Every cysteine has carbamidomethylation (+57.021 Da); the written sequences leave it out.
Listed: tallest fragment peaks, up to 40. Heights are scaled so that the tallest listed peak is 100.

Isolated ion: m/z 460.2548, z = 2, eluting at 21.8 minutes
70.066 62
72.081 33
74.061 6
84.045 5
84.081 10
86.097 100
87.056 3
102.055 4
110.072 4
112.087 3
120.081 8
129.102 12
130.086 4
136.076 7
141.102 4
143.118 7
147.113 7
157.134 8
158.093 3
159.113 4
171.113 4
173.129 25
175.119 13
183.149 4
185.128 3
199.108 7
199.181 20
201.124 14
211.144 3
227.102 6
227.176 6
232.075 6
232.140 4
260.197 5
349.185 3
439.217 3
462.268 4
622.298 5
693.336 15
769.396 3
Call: LLACISSR (0.90)
Elemental formula: C38H70N12O12S | Mass error: -0.7 ppm
Fragment annotation:
  86.10 imm L/I
  112.09 imm R-NH3
  158.09 y1-NH3
  175.12 y1
  199.18 a2
  227.18 b2
  349.19 y3
  462.27 y4
  622.30 y5
  693.34 y6

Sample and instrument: For digestion, trypsin was used. Fragmentation | HCD.